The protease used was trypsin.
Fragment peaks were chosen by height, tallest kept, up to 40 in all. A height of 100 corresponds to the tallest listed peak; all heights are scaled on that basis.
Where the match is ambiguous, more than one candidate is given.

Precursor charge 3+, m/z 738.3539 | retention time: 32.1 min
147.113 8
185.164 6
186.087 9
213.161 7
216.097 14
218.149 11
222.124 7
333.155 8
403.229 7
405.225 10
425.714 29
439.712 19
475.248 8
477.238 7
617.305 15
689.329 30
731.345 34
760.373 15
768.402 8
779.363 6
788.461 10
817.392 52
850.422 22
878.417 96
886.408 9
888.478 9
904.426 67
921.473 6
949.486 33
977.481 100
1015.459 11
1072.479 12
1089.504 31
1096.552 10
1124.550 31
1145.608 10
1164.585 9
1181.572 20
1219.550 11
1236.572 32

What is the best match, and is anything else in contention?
{"TFRPDNFVFGQSGAGNNWAK": 0.99}

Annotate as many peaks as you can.
ion	m/z
y1+	147.113
y2+	218.149
y6+	689.329
y7+	760.373
y8+	817.392
y9+	904.426
y11+	1089.504
y12+	1236.572
b3+	405.225
b5+	617.305
b6+	731.345
b7+	878.417
b7++	439.712
b8+	977.481
b9+	1124.550
b10+	1181.572
y9-H2O+	886.408
y10-NH3+	1015.459
y11-NH3+	1072.479
y12-NH3+	1219.550
a7+	850.422
a8+	949.486
a9+	1096.552
int GQ	186.087
int QS	216.097
int FGQ	333.155

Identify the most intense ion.
The ion at m/z 977.481 is b8+, corresponding to the first 8 residues (TFRPDNFV), charge 1+.